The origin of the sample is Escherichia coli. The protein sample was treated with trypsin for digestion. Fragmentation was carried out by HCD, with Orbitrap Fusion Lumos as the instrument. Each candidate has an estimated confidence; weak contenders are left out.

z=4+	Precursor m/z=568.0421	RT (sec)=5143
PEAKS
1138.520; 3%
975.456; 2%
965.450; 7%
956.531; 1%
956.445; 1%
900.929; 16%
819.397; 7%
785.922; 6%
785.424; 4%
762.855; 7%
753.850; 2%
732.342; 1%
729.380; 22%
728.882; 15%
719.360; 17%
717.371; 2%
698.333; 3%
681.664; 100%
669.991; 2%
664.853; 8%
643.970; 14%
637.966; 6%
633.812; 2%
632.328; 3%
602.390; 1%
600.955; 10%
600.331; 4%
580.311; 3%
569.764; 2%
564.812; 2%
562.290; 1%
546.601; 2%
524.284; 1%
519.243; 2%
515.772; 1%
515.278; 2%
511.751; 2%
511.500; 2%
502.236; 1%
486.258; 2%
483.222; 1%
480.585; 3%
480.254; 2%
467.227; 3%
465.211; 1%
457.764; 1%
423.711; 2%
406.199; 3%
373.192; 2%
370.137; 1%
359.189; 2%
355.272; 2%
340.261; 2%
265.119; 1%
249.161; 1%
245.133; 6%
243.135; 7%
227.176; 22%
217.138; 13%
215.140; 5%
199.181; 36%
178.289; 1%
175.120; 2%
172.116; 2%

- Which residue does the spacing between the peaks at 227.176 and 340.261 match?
  The gap amounts to 113.085; the matching residue is leucine or isoleucine (L/I) at residue mass 113.084.

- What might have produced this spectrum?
  LLLEYLEEKYEEHLYER (0.99)

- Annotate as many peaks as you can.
  y1 = 175.12 | a2 = 199.18 | int LE-28 = 215.14 | b2 = 227.18 | int LE = 243.14 | b3 = 340.26 | y5^2+ = 359.19 | int LEY = 406.20 | y6^2+ = 423.71 | y3 = 467.23 | y15^4+ = 511.50 | y15^4+ isotope = 511.75 | y12^3+ = 546.60 | y8^2+ = 569.76 | y4 = 580.31 | y13^3+ = 600.96 | y9^2+ = 633.81 | y14^3+ = 643.97 | y15^3+ = 681.66 | y10^2+ = 698.33 | y5 = 717.37 | y16^3+ = 719.36 | y11-18^2+ = 753.85 | y11^2+ = 762.86 | y12^2+ = 819.40 | y13^2+ = 900.93 | y14-18^2+ = 956.45 | y14^2+ = 965.45 | y7 = 975.46 | y8 = 1138.52